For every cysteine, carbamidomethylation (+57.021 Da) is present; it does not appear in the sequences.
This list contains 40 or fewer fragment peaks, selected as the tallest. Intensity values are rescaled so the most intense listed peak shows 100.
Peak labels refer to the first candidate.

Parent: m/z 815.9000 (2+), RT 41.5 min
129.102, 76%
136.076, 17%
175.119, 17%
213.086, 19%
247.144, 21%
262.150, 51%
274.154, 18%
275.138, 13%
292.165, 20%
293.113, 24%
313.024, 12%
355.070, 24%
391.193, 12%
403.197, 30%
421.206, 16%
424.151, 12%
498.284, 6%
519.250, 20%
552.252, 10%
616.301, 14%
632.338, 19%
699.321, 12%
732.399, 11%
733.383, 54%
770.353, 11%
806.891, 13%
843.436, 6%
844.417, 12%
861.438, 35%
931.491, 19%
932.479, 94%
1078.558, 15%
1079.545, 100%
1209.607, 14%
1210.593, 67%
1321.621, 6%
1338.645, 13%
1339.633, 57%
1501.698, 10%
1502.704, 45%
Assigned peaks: 136.08 imm(Y), 175.12 y1, 262.15 y2, 274.15 b2-H2O, 275.14 b2-NH3, 292.17 b2, 293.11 int YE, 391.19 y3, 403.20 b3-H2O, 421.21 b3, 424.15 int YEM, 519.25 y4, 552.25 b4, 632.34 y5, 699.32 b5, 733.38 y6, 770.35 b6, 806.89 parent-H2O^2, 843.44 y7-H2O, 844.42 y7-NH3, 861.44 y7, 932.48 y8, 1079.55 y9, 1210.59 y10, 1321.62 y11-H2O, 1339.63 y11, 1502.70 y12
Sequence: KYEMFAQTLQQ[Deamidated]SR (confidence 98%)
Modifications: deamidation on Q11
Bonds covered: 12 of 12
Protein: Transitional endoplasmic reticulum ATPase (VCP, P55072)
Species: Homo sapiens

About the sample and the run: Biological source: Homo sapiens. Peptides were generated by digestion with trypsin. Method used for fragmentation: HCD.